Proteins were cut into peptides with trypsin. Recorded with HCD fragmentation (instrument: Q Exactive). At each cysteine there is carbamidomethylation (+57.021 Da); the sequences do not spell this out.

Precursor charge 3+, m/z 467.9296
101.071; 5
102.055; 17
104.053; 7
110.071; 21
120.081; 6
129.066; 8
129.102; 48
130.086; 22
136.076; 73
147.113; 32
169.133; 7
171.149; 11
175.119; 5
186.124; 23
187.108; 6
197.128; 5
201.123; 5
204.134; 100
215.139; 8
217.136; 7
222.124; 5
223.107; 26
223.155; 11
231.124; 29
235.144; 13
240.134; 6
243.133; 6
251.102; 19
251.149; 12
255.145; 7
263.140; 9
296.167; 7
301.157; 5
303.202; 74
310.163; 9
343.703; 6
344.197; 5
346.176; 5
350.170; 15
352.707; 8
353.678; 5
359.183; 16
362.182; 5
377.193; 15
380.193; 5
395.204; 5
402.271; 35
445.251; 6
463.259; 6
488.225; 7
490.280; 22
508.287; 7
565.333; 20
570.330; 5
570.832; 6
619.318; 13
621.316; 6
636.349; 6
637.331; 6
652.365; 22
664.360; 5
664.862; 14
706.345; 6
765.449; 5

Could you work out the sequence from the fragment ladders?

The precursor appears at m/z 467.9296 with charge 3+; its neutral mass is 1400.767 Da.

y series, read from the C-terminus, beginning at water plus a proton (19.018):
y1 147.113: +128.095 = K
y2 204.134: +57.021 = G
y3 303.202: +99.068 = V
y4 402.271: +99.069 = V
y5 565.333: +163.062 = Y
y6 652.365: +87.032 = S
y7 765.449: +113.084 = L/I
Between the last y ion and the whole peptide (MH+): 636.33 = residues left unassigned

Take a proton (1.007) as the start and read the b series from the N-terminus:
b ion 395.204: +394.197 = residues left unassigned
b ion 508.287: +113.083 = L/I
b ion 637.331: +129.044 = E

That gives <gap 394.197>LELSYVVGK; these steps do not settle the rest. Mass does not tell L from I, so L stands for either.

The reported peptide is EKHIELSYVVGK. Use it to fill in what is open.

394.197 Da is EKH, whose residues add up to 394.196.
Whole peptide: calculated 1400.766 Da, measured 1400.767.

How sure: almost certain
Fragment matches: 102.055 (a1), 110.071 (Imm-H), 129.102 (y1-H2O), 130.086 (y1-NH3), 136.076 (Imm-Y), 147.113 (y1), 186.124 (y2-H2O), 187.108 (y2-NH3), 201.123 (int LS), 204.134 (y2), 215.139 (int IE-CO), 223.107 (int SY-CO), 223.155 (int HI-CO), 235.144 (int YV-CO), 240.134 (b2-H2O), 243.133 (int IE), 251.102 (int SY), 251.149 (int HI), 263.140 (int YV), 303.202 (y3), 310.163 (b5-H2O^2), 350.170 (int SYV), 362.182 (int HIE-H2O), 377.193 (b3-H2O), 380.193 (int HIE), 395.204 (b3), 402.271 (y4), 490.280 (b4-H2O), 508.287 (b4), 565.333 (y5), 619.318 (b5-H2O), 637.331 (b5), 652.365 (y6), 765.449 (y7)